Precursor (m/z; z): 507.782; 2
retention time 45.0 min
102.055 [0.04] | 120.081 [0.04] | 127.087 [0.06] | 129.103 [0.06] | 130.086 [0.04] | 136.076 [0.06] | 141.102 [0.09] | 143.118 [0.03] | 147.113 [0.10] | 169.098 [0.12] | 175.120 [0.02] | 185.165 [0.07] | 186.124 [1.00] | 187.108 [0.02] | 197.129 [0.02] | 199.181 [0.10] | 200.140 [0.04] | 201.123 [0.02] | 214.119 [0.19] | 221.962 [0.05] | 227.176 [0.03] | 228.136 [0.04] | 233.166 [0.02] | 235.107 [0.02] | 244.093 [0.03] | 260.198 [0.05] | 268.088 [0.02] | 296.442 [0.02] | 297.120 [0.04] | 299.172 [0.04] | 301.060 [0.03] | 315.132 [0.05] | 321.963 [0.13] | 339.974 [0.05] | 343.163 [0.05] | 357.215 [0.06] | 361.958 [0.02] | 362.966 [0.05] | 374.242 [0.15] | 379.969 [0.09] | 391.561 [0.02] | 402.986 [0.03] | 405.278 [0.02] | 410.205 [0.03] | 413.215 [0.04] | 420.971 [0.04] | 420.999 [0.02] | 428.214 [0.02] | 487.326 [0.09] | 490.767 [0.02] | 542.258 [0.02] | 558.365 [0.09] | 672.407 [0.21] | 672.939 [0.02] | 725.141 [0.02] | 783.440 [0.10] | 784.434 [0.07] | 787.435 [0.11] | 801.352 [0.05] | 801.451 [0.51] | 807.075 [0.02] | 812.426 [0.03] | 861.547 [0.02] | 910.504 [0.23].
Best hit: NVENALNLK
ID confidence: very strong, 99%
Modifications: none; Matched intensity: 60%; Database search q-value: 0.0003; Protein's organism: Plasmodium berghei; Precursor neutral mass: 1013.549 Da
Labelled peaks:
mz,ion
186.124,a_2
801.451,y_7
672.407,y_6
214.119,b_2
374.242,y_3
783.440,y_7-H2O
147.113,y_1
558.365,y_5
487.326,y_4
129.103,y_1-H2O
357.215,y_3-NH3
315.132,ENA internal
343.163,b_3
260.198,y_2
130.086,y_1-NH3
299.172,NAL internal
200.140,LN-CO internal
297.120,ENA-H2O internal
102.055,imm E
228.136,LN internal
413.215,NALN internal
244.093,EN internal
428.214,ENAL internal

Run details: Sample source (organism): Plasmodium berghei ANKA. Experimental condition: strain: ANKA. enzyme=trypsin. MS instrument: Orbitrap Fusion Lumos.